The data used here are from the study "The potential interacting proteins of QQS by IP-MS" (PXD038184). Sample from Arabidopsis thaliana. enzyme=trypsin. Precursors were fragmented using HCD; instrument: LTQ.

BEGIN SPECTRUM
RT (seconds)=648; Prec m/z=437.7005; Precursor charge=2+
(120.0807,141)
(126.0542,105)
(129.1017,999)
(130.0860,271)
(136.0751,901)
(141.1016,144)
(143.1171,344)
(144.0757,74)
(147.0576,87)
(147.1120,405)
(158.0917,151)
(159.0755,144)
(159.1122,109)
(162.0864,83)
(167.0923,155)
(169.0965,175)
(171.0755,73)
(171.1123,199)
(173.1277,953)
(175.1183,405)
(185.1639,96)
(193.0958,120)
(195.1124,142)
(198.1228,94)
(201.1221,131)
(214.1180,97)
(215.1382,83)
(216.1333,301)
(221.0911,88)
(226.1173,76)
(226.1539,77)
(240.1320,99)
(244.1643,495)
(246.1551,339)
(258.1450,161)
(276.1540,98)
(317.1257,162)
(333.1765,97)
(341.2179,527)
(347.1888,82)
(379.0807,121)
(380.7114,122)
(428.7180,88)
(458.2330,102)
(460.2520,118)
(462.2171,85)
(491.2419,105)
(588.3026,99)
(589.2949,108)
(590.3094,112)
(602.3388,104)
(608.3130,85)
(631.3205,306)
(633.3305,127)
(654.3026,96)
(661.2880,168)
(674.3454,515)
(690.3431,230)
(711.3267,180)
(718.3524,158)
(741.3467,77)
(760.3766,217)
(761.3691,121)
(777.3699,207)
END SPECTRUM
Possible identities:
#1 YGYGTE(cam)K (low)
Fragment annotation: 129.1017 is y1-H2O | 130.0860 is y1-NH3 | 136.0751 is immonium Y | 147.1120 is y1 | 193.0958 is a2 | 221.0911 is b2 | 333.1765 is y2 | 491.2419 is y4 | 654.3026 is y5 | 711.3267 is y6